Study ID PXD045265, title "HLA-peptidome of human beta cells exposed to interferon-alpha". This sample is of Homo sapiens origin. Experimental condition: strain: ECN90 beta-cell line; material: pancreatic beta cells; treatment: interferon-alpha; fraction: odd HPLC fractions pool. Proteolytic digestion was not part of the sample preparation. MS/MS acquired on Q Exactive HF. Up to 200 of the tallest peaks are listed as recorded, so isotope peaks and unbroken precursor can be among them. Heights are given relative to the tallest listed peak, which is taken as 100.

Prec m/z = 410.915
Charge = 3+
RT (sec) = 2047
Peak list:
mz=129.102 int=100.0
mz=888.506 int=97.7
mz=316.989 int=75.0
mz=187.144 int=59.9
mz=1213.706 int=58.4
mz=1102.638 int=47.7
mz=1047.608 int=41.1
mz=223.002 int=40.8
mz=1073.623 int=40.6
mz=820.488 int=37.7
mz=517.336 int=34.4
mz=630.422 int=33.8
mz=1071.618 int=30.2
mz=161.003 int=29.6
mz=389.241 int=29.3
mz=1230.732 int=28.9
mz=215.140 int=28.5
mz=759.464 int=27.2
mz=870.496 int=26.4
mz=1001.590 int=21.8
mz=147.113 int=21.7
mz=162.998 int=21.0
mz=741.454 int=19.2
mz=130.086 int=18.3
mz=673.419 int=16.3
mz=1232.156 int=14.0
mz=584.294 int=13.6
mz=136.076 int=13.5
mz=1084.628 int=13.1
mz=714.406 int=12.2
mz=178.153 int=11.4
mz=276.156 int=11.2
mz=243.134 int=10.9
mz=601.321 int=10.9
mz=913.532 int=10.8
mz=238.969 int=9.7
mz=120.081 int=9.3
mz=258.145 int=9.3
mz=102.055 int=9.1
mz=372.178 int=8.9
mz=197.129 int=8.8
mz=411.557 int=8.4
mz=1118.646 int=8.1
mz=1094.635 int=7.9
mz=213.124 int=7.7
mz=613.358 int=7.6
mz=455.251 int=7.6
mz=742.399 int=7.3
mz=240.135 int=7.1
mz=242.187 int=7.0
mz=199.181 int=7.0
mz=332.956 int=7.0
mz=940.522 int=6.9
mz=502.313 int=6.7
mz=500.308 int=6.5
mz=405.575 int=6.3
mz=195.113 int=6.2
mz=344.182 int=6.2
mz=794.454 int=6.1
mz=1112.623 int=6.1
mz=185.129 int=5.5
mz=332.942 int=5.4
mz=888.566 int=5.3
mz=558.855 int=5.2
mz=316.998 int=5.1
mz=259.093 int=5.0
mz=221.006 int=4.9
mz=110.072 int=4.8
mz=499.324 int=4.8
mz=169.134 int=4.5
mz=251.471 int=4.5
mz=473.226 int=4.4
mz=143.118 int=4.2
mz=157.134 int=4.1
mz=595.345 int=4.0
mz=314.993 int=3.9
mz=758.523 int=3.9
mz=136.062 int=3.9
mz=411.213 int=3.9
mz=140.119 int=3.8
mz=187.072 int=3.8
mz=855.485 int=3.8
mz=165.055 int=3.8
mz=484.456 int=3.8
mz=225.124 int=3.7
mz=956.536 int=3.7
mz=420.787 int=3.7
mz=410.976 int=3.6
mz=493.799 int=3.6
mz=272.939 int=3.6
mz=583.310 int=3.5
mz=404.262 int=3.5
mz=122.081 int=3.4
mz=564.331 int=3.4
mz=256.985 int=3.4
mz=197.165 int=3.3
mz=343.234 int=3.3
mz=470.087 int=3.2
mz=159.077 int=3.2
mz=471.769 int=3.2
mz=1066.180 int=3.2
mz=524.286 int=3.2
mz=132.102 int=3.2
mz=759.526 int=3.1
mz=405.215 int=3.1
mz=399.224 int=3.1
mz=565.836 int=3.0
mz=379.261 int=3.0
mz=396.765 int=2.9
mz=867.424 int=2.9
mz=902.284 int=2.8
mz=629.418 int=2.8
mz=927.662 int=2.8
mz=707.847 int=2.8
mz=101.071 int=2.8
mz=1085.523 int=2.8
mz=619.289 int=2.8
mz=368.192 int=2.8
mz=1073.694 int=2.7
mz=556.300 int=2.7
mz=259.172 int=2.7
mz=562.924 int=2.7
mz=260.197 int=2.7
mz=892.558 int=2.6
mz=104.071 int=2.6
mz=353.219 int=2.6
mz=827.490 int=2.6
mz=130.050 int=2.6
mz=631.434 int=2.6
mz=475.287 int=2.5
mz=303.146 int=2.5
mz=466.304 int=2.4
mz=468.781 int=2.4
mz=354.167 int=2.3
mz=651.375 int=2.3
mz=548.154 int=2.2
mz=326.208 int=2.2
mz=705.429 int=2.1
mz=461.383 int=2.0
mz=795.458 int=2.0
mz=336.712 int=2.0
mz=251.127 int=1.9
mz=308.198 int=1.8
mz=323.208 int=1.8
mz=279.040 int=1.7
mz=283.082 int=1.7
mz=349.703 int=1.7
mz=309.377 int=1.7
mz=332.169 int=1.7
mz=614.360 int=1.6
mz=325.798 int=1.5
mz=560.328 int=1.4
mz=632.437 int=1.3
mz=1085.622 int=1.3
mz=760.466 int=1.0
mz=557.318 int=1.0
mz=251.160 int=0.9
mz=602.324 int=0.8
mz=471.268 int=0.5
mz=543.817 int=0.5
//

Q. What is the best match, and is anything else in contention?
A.
* KTLEEIKLEK - 0.99

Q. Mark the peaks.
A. 102.055 E immonium | 129.102 y1-H2O | 130.086 y1-NH3 | 147.113 y1 | 213.124 b2-NH3 | 258.145 y2-H2O | 259.172 y4++ | 276.156 y2 | 326.208 b3-NH3 | 343.234 b3 | 344.182 internal-TLE | 354.167 internal-LEE-H2O | 372.178 internal-LEE | 389.241 y3 | 455.251 b4-NH3 | 473.226 internal-TLEE | 499.324 y4-H2O | 500.308 y4-NH3 | 517.336 y4 | 583.310 b5-H2O | 584.294 b5-NH3 | 601.321 b5 | 602.324 b5 iso1 | 630.422 y5 | 714.406 b6 | 741.454 y6-H2O | 759.464 y6 | 760.466 y6 iso1 | 870.496 y7-H2O | 888.506 y7 | 1001.590 y8 | 1084.628 b9 | 1085.622 b9 iso1 | 1102.638 y9 | 1230.732 precursor

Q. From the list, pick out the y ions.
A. y1, y2, y3, y4, y5, y6, y7, y8 and y9.